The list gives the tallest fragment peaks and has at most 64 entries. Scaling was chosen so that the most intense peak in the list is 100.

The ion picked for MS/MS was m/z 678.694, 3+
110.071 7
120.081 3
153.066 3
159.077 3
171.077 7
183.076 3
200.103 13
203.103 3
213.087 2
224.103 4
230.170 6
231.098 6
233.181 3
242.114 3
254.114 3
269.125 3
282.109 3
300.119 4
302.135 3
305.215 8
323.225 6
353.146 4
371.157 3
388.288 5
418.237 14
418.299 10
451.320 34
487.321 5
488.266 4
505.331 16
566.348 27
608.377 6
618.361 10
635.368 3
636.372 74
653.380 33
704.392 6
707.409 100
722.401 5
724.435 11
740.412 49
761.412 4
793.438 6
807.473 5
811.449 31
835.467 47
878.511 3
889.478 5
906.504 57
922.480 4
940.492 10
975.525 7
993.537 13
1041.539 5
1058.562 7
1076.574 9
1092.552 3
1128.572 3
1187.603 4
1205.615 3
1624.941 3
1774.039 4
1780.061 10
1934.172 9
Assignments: y1 (451.320), y2 (566.348), y3 (653.380), y4 (740.412), y5 (811.449), y6 (940.492), y7 (1041.539), y8 (1128.572), b1 (418.299), b2 (505.331), b3 (636.372), b4 (707.409), b5 (835.467), b6 (906.504), b7 (993.537), y3-H2O (635.368), y4-H2O (722.401), y5-H2O (793.438), y6-H2O (922.480), b2-H2O (487.321), b3-H2O (618.361), b6-NH3 (889.478), b7-H2O (975.525), b8-H2O (1076.574), b9-H2O (1205.615), a3 (608.377), a5 (807.473), a6 (878.511), internal-AS (159.077), internal-AQ (200.103), internal-TE-CO (203.103), internal-TE-H2O (213.087), internal-TE (231.098), internal-TEA (302.135), cleaved tag (305.215)
Peptide: (+304.21)-LSMAQASTEASSDK(+304.21) 0.99
Mods: a TMTpro tag on the N-terminus and a TMTpro tag on K14
Source protein: Protein-arginine deiminase type-2 (Padi2, P20717)
Position in protein: 79-92
Species: Rattus norvegicus
Measured neutral mass: 2033.060 Da
Residues the ladder does not order: none

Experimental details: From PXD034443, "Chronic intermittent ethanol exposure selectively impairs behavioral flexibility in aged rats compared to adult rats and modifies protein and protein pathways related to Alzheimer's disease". Sample species: Rattus norvegicus. Conditions of this sample: material: hippocampus; time: young adult (8 weeks old at start); tmt mix: ethanol gavage and water gavage rats; fraction: 3. The digest was prepared with trypsin. The instrument in this experiment was Q Exactive HF.